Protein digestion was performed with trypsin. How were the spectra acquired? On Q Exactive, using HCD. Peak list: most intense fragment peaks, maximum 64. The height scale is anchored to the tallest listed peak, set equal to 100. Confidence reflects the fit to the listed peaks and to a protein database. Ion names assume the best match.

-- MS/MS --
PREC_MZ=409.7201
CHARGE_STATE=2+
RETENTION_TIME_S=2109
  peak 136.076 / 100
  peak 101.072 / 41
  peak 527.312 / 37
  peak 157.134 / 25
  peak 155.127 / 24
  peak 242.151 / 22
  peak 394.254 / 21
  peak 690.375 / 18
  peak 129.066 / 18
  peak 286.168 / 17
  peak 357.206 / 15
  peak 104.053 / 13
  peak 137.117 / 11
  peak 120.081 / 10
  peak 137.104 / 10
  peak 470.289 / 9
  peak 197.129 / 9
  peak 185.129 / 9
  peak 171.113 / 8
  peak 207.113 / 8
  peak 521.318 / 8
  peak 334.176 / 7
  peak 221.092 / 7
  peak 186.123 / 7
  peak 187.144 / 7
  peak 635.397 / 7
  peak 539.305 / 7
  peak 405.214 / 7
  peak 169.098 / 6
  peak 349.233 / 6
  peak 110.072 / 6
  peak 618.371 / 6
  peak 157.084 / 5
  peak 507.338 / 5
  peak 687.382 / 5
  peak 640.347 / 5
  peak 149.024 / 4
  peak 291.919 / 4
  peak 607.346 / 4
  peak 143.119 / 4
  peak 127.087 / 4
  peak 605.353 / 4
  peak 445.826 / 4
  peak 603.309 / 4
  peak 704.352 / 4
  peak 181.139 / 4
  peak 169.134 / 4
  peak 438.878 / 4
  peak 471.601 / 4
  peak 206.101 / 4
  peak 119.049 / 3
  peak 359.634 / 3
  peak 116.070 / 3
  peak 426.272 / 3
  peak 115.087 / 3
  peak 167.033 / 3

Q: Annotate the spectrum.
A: a2+ 101.072, imm. M 104.053, b2+ 129.066, imm. Y 136.076, y1-H2O+ 137.117, int. GL-CO 143.119, y1+ 155.127, int. LA-CO 157.134, int. GL 171.113, int. LA 185.129, int. YG 221.092, int. GLA 242.151, y2+ 286.168, int. YGL 334.176, y3+ 357.206, int. AYGL 405.214, y4+ 470.289, y5+ 527.312, y6+ 690.375

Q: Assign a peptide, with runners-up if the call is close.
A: GAYGLAMK[Label:13C(6)15N(2)]
How sure: confident, 99%

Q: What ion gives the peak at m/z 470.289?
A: The ion y4+ gives the peak at m/z 470.289; it corresponds to the last 4 residues (LAMK), charge 1+.

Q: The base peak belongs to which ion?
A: m/z 136.076 = imm. Y; the immonium ion of tyrosine.

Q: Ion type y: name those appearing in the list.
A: y1, y2, y3, y4, y5 and y6.